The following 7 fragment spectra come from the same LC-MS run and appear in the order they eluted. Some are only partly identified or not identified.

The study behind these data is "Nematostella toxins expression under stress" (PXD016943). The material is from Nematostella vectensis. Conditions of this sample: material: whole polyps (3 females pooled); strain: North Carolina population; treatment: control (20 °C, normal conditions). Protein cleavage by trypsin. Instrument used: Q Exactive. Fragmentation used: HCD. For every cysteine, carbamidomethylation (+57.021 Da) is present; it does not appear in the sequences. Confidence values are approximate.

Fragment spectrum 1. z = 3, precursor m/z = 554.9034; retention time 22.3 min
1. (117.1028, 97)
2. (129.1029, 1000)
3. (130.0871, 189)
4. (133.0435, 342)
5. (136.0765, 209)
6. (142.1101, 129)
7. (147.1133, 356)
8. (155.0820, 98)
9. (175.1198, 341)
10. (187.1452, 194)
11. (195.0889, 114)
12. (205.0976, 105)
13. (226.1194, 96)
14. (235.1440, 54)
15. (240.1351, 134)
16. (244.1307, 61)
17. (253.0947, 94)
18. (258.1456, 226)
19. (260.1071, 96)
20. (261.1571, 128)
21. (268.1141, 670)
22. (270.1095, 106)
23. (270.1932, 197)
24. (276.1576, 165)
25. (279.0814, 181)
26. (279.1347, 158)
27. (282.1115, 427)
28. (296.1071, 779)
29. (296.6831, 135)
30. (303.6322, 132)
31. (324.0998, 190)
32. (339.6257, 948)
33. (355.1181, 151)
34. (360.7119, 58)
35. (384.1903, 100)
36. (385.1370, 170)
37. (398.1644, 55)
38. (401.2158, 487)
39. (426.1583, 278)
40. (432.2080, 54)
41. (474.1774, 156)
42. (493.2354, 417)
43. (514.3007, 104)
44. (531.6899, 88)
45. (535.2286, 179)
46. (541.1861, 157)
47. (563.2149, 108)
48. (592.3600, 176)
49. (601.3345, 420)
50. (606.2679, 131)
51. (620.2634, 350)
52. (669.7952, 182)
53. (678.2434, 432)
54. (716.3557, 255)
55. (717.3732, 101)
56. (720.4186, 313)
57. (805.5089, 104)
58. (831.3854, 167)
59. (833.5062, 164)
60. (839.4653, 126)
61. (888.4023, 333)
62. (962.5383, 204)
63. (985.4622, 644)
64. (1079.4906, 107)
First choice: CYVCTDEKANCNK as its M+1 isotope
Probability correct: 0.99
Source protein: Uncharacterized protein (NEMVEDRAFT_v1g200173, A7RPI9); Stretches of unproven order: C1-Y2, T5-D6, E7-K8, N10-C11
Interpreted peaks: y(1)-H2O (129.1029), a(2) (296.1071), y(4) 2+ (268.1141), y(1) (147.1133), y(10) 2+ (620.2634), a(1) (133.0435), Imm-Y (136.0765), b(2) (324.0998), y(1)-NH3 (130.0871), y(11) 2+ (669.7952), y(4) (535.2286), y(5) 2+ (303.6322), y(5) (606.2679), y(2) (261.1571), y(9) (1079.4906), y(2)-NH3 (244.1307), y(7) 2+ (432.2080)

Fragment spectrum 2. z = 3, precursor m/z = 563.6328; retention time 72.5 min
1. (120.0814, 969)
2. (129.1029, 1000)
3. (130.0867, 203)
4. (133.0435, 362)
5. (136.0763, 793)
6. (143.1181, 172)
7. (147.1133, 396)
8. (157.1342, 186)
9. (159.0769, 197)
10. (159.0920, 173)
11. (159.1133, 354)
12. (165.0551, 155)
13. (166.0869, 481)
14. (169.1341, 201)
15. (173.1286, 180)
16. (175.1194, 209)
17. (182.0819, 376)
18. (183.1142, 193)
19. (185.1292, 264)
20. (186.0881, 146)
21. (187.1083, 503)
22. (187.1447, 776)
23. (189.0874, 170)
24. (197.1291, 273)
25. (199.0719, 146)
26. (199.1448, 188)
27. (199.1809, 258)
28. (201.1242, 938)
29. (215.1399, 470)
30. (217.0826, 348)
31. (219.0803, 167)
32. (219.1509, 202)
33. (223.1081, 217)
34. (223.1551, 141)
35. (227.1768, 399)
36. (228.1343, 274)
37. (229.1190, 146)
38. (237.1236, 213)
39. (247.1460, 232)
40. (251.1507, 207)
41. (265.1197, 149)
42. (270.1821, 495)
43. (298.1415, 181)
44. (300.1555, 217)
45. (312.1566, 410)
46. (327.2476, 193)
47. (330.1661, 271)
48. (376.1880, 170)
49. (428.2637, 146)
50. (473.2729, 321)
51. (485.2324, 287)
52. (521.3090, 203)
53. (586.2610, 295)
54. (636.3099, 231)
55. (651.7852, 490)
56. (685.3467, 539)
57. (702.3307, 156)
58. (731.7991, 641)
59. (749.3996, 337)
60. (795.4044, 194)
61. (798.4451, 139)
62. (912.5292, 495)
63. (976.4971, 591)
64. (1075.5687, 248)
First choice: VSEINAVSEELDKQK
Probability correct: 0.90
Error: +8.1 ppm; Source protein: Kinesin-like protein 6 (NEMVEDRAFT_v1g245960, A7SL10); Stretches of unproven order: E3-A6, S8-Q14
Interpreted peaks: y(1)-H2O (129.1029), y(8) (976.4971), b(2) (187.1083), y(1) (147.1133), a(2) (159.1133), y(9) (1075.5687), y(1)-NH3 (130.0867), y(14) 2+ (795.4044), b(3)-H2O (298.1415)

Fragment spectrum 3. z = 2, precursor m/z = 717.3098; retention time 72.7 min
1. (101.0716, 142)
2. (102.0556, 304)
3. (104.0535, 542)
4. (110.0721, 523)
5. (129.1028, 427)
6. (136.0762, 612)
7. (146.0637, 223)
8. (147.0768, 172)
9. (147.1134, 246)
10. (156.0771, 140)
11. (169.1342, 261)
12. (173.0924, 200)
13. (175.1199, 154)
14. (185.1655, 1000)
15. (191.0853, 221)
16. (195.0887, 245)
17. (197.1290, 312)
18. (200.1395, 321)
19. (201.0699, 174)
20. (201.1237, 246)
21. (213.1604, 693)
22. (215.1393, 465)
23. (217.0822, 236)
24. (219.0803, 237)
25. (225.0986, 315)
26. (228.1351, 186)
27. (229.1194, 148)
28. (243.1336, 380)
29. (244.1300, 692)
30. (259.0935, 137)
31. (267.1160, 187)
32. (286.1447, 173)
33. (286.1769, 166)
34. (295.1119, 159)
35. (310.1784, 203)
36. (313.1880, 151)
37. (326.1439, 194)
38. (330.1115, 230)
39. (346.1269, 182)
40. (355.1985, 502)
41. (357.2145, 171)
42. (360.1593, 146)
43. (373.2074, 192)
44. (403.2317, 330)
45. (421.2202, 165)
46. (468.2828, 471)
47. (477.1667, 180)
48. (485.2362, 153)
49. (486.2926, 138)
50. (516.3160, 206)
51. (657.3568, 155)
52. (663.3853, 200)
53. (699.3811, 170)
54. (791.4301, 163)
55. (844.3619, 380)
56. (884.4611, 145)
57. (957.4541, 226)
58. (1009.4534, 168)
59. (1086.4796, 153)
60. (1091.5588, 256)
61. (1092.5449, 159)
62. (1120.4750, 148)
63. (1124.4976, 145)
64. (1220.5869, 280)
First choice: MSEEINNMHSEL
Probability correct: 0.90
Error: +6.1 ppm; Source protein: Uncharacterized protein (NEMVEDRAFT_v1g70038, A7S7J2); Stretches of unproven order: M1-S2, N6-M8, H9-L12
Interpreted peaks: Imm-M (104.0535), Imm-H (110.0721), y(2)-H2O (243.1336), y(7) (844.3619), Imm-E (102.0556), b(2) (219.0803), b(3)-H2O (330.1115), y(8) (957.4541), a(2) (191.0853), b(4) (477.1667), b(2)-H2O (201.0699), y(9) (1086.4796), y(4) (485.2362)

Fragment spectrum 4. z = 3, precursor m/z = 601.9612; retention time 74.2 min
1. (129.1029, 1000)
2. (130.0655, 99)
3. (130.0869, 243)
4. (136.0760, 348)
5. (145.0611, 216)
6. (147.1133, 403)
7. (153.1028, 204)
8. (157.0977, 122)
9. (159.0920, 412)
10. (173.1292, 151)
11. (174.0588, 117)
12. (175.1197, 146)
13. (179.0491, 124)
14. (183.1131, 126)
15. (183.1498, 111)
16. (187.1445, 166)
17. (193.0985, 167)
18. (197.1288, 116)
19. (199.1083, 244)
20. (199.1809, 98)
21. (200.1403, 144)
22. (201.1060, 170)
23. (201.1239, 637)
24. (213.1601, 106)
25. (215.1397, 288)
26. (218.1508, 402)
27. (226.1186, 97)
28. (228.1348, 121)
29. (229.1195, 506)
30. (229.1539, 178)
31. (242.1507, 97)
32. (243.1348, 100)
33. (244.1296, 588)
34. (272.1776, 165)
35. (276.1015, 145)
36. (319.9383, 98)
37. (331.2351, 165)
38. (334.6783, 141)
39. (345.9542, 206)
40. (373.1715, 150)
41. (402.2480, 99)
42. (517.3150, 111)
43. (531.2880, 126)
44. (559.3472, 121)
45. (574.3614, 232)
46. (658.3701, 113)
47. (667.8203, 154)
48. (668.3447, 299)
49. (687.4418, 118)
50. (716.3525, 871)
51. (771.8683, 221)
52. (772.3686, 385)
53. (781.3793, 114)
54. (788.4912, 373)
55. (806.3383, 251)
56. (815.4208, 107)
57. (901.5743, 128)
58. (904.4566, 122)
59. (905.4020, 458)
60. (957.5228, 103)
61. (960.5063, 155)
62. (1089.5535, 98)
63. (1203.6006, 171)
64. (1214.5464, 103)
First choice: SGVEPMNEEDKAWLAK
Probability correct: 0.99
Error: +6.0 ppm; Source protein: ShKT domain-containing protein (NEMVEDRAFT_v1g240969, A7RVH8); Stretches of unproven order: S1-G2, E9-A12
Interpreted peaks: y(1)-H2O (129.1029), y(12) 2+ (716.3525), y(2)-NH3 (201.1239), b(3) (244.1296), Imm-W (159.0920), y(1) (147.1133), y(2) (218.1508), y(13)-NH3 2+ (772.3686), y(1)-NH3 (130.0869), y(13)-H2O 2+ (771.8683), b(2) (145.0611), y(10) (1203.6006), y(3) (331.2351), y(8) (960.5063), y(11) 2+ (667.8203), b(4) (373.1715), y(2)-H2O (200.1403), y(4) (517.3150), y(9) (1089.5535), b(3)-H2O (226.1186)

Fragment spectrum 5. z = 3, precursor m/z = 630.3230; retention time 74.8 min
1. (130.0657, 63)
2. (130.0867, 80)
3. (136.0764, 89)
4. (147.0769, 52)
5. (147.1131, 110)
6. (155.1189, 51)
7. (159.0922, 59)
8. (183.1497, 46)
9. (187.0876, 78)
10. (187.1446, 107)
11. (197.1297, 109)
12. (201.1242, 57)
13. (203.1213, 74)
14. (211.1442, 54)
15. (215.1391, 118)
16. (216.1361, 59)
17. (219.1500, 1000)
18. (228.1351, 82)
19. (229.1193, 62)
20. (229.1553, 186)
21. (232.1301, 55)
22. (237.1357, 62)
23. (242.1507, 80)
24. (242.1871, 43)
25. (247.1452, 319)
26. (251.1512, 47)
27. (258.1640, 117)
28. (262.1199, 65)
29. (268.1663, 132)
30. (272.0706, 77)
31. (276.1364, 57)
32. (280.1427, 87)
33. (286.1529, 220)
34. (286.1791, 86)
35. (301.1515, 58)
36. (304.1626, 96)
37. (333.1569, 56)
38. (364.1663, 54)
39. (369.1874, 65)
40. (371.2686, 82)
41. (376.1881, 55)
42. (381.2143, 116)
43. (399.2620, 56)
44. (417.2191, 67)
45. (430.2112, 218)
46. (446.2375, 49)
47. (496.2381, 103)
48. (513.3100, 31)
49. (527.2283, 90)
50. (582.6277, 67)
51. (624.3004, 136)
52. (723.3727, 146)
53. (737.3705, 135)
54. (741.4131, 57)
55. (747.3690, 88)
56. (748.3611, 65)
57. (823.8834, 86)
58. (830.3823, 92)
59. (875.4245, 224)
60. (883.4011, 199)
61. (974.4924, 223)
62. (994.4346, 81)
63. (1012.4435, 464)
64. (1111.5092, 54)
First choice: IKFENKEDFPLYGCK as its M+1 isotope
Probability correct: 0.70
Interpreted peaks: y(6) (737.3705), y(1) (147.1131), y(4) (527.2283), Imm-Y (136.0764), y(13) 2+ (823.8834), y(1)-NH3 (130.0867), y(6) 2+ (369.1874), y(3) (364.1663), b(2) (242.1871)

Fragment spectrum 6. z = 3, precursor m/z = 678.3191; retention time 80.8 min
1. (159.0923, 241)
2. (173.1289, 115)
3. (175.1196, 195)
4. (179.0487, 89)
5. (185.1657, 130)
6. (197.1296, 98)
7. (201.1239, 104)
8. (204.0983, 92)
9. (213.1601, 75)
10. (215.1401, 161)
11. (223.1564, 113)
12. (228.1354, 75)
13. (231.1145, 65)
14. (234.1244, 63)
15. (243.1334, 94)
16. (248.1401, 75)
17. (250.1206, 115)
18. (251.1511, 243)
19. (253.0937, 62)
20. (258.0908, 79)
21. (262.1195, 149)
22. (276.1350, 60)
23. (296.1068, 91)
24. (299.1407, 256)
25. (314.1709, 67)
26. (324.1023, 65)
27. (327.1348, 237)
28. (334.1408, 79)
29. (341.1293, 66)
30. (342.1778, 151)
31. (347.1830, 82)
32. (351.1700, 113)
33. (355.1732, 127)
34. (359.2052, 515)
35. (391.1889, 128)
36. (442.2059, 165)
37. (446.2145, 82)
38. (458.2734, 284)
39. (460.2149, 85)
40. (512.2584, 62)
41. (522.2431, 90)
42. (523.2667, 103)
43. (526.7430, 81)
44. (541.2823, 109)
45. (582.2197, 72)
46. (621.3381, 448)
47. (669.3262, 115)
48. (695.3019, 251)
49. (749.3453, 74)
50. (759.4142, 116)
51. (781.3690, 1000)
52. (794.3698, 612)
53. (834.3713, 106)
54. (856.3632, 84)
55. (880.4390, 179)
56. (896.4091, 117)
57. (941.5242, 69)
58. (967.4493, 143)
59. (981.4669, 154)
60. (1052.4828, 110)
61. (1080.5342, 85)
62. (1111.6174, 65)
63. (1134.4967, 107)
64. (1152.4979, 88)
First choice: VLDDHDVPCTVCYVPSR as its M+1 isotope
Probability correct: 0.99
Source protein: Short-chain collagen C4-like (NEMVEDRAFT_v1g124848, A7SNH5); Stretches of unproven order: V1-L2, D3-D6, C9-T10, P15-S16
Interpreted peaks: y(6) (781.3690), b(7) (794.3698), y(3) (359.2052), y(5) (621.3381), y(4) (458.2734), b(6) (695.3019), y(1) (175.1196), y(7) (880.4390), y(3)-NH3 (342.1778), a(2) (185.1657), y(6) 2+ (391.1889), y(11) 2+ (669.3262), internal TV-CO (173.1289), b(10)-H2O (1134.4967), internal TV (201.1239), internal VP (197.1296), internal CY-CO (296.1068), internal VCYV (522.2431), b(10) (1152.4979), b(8) 2+ (446.2145), internal PC (258.0908), b(2) (213.1601), internal CY (324.1023), internal DH (253.0937)

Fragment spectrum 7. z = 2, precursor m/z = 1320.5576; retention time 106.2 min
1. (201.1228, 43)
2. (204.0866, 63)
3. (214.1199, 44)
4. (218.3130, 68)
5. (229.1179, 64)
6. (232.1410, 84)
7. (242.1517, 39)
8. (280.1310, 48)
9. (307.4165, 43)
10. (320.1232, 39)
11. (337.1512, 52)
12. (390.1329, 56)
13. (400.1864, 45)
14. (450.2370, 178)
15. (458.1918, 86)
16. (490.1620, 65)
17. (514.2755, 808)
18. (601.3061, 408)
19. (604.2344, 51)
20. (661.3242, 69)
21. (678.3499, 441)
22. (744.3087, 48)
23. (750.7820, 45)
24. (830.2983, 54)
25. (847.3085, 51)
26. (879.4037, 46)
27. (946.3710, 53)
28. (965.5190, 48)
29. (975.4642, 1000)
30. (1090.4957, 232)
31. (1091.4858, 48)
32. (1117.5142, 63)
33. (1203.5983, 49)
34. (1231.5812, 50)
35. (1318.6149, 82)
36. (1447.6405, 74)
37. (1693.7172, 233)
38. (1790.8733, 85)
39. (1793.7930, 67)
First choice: VNDEMEEVDMEDLDPNYSPGQGR as its M+1 isotope
Probability correct: 0.99
Source protein: Uncharacterized protein (NEMVEDRAFT_v1g118966, A7SHV1); Stretches of unproven order: V1-N2, D3-E4, M5-E7, D9-M10, P15-Y17, P19-Q21, G22-R23
Interpreted peaks: y(9) (975.4642), y(5) (514.2755), y(6) (601.3061), y(15) (1693.7172), y(10) (1090.4957), b(4) (458.1918), y(2) (232.1410), y(12) (1318.6149), y(13) (1447.6405), internal NDEM (490.1620), internal EV (229.1179), internal EME (390.1329), b(7)-NH3 (830.2983), b(8) (946.3710), b(7) (847.3085), y(11) (1203.5983), y(4)-NH3 (400.1864), b(2) (214.1199), internal EV-CO (201.1228)